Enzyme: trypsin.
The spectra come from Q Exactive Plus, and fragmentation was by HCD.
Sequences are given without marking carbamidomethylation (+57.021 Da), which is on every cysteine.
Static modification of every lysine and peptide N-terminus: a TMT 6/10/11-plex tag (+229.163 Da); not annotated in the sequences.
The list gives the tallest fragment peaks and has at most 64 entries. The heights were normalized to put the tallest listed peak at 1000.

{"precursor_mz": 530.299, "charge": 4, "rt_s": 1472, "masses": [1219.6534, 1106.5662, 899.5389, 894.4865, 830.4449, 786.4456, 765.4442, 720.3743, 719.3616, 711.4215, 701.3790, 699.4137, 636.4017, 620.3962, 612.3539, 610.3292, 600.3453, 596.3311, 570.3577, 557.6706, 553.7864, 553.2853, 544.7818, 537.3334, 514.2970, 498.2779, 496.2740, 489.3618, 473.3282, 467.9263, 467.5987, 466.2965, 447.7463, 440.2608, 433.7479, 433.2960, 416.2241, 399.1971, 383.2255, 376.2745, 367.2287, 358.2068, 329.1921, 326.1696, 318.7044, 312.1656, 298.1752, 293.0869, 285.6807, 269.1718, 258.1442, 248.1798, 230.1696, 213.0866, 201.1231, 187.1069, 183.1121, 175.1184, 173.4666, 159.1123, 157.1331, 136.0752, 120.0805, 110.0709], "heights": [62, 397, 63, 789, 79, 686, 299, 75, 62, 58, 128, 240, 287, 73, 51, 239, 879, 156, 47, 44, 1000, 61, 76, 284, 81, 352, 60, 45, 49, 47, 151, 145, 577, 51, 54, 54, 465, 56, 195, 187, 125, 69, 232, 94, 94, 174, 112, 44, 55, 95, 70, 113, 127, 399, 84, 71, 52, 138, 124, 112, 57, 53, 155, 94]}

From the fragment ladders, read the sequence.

At charge 4+, a precursor m/z of 530.299 gives a neutral mass of 2117.167 Da.

y series, read from the C-terminus, starting from water plus a proton (19.018):
y1 175.1184: +156.1006 = R
y3 329.1921: +154.0737 = a mass that would fit G + P
y4 416.2241: +87.0320 = S
y6 600.3453: +184.1212 = a mass that would fit A + L/I
y7 699.4137: +99.0684 = V
y8 786.4456: +87.0319 = S
How far from the last y ion to MH+? 1331.73 = an unassigned stretch

b ladder, starting at 1.007 for a proton, read from the N-terminus:
b1 367.2287: +366.2214 = H with the terminal +229.16
b2 466.2965: +99.0678 = V
b3 537.3334: +71.0369 = A
b4 636.4017: +99.0683 = V
b5 765.4442: +129.0425 = E
b6 894.4865: +129.0423 = E
b8 1106.5662: +212.0797 = a mass that would fit D + P
b9 1219.6534: +113.0872 = L/I

Across the two ladders, b 1219.6534 to the complement of y 786.4456: 113.08 = L/I

Reading, N- to C-terminus: HVAVEE[gap 212.0797]LLSV[gap 184.1212]S[gap 154.0737]R (unresolved stretches are given as masses). L stands for leucine or isoleucine, which have the same mass.

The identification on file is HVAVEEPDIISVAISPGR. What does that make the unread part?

212.0797: PD, 212.080 by calculation
184.1212: AI, 184.121 by calculation
154.0737: PG, 154.074 by calculation
Its calculated mass is 2117.168 Da, and the precursor gives 2117.167.

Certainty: secure, 99%
Ion assignments:
* 175.12 = y1
* 329.19 = y3
* 416.22 = y4
* 600.35 = y6
* 699.41 = y7
* 786.45 = y8
* 367.23 = b1
* 466.30 = b2
* 537.33 = b3
* 269.17 = b3++
* 636.40 = b4
* 318.70 = b4++
* 765.44 = b5
* 383.23 = b5++
* 894.49 = b6
* 447.75 = b6++
* 496.27 = b7++
* 1106.57 = b8
* 553.79 = b8++
* 1219.65 = b9
* 610.33 = b9++
* 312.17 = y3-NH3
* 399.20 = y4-NH3
* 544.78 = b8-H2O++
* 701.38 = b11-H2O++
* 159.11 = int(SV-CO)
* 183.11 = int(IS-H2O)
* 187.11 = int(SV)
* 201.12 = int(IS)
* 213.09 = int(PD)
* 258.14 = int(SVA)
* 298.18 = int(ISP)
* 326.17 = int(PDI)
* 110.07 = imm H
* 230.17 = whole tag